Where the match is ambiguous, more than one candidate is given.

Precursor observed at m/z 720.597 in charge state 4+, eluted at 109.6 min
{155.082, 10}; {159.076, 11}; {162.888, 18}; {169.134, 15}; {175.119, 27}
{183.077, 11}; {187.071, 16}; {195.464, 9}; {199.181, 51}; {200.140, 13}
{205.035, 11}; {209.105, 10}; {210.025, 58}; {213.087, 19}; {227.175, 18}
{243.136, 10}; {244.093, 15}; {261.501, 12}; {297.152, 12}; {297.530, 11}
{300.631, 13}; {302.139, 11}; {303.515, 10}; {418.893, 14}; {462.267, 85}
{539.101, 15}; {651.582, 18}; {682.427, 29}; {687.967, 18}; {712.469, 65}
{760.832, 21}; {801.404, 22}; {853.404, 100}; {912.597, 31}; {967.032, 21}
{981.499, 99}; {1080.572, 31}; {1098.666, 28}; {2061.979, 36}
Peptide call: LLEAHEEQNSEAFTEAVKEFDSISR (high)
Modified residues: none | Formula: C124H191N33O46 | Monoisotopic mass: 2878.3621 Da | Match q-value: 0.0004 | Observed mass: 2878.359 Da | Stretches of unproven order: E3-A16, E19-D21, S22-S24
Fragment annotation: 175.119 is y1; 199.181 is a2; 209.105 is AH internal; 227.175 is b2; 243.136 is LE internal; 462.267 is y4; 853.404 is y7; 981.499 is y8; 1080.572 is y9

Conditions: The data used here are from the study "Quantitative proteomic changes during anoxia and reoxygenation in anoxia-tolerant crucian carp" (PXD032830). Sample details: organism: Carassius carassius. Proteolysis was carried out with trypsin. The mass spectrometer used for acquisition was Q Exactive.